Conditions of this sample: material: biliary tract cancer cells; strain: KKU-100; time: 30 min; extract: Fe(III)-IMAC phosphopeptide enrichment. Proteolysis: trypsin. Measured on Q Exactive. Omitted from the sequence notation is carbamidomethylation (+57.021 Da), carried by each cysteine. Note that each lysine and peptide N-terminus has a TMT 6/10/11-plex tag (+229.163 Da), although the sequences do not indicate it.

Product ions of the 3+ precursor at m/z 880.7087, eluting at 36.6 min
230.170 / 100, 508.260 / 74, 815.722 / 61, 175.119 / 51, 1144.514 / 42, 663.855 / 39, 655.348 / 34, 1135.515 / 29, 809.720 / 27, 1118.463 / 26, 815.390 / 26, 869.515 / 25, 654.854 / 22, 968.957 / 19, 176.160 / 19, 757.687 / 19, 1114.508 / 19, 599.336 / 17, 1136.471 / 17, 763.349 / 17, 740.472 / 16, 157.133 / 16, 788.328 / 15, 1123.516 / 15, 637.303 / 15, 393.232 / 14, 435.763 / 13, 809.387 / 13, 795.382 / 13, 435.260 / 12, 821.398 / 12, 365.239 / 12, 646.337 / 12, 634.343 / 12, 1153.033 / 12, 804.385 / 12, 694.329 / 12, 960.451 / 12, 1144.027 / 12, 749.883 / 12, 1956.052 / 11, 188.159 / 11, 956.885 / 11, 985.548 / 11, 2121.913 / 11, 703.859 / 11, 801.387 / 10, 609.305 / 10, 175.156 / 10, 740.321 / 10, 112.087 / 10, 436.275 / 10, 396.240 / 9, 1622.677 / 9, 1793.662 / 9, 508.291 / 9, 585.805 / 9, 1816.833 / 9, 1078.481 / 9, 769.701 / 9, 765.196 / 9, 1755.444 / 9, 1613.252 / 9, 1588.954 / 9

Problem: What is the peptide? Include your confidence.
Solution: YDEGS(+79.97)GGS(+79.97)GDEGRDEAHKR
Conf.: high, 99%

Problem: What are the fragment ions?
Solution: 175.119 = y1, 740.472 = y4, 869.515 = y5, 435.260 = y5++, 599.336 = y8++, 663.855 = y9++, 749.883 = y11++, 393.232 = b1, 508.260 = b2, 637.303 = b3, 694.329 = b4, 654.854 = y9-H2O++, 655.348 = y9-NH3++, 763.349 = b5-H3PO4, 365.239 = a1, 609.305 = a3, 112.087 = imm(R-NH3), 230.170 = tag ion, 435.763 = y5++ M+1

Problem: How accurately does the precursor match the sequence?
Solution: The theoretical value, m/z 880.7091, yields a relative error of -0.5 ppm.

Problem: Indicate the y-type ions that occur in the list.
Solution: y1, y4, y5, y8, y9 and y11.

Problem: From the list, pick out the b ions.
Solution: b1, b2, b3 and b4.